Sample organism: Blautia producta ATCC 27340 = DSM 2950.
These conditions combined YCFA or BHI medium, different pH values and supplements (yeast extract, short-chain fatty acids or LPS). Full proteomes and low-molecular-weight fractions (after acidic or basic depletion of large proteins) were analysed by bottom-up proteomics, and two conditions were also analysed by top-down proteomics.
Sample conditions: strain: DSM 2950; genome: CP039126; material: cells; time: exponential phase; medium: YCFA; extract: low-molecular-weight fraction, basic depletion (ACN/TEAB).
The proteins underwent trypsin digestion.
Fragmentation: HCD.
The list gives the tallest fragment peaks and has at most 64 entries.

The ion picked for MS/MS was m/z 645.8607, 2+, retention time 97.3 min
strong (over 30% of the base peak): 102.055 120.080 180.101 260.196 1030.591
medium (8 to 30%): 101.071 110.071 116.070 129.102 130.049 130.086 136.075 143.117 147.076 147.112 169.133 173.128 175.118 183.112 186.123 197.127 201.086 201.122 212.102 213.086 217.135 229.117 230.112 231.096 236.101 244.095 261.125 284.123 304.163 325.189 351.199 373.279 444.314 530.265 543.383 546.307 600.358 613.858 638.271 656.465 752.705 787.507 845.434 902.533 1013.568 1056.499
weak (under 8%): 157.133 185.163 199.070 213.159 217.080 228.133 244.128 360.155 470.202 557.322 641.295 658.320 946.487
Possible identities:
- LM[Oxidation]QDMLVAILK [99%]
PTMs: oxidation on M2; Chemical formula: C57H103N13O16S2; Intensity explained: 34%; Bond coverage: 9 of 10; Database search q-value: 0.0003; Protein: Uncharacterized protein (GXM18_17650, A0ABX6JER7); Residues: 63-73; Precursor neutral mass: 1289.707 Da; Stretches of unproven order: L1-M2
Peak annotations:
147.112 → y1 +K
260.196 → y2 +L
373.279 → y3 +I
444.314 → y4 +A
543.383 → y5 +V
656.465 → y6 +L
787.507 → y7 +M
902.533 → y8 +D
1030.591 → y9 +Q
261.125 → b2 +LM[Oxidation]
129.102 → y1-H2O
130.086 → y1-NH3
1013.568 → y9-NH3
197.127 → b2-CH4SO
613.858 → p-CH4SO^2
360.155 → int. DML
101.071 → imm(Q)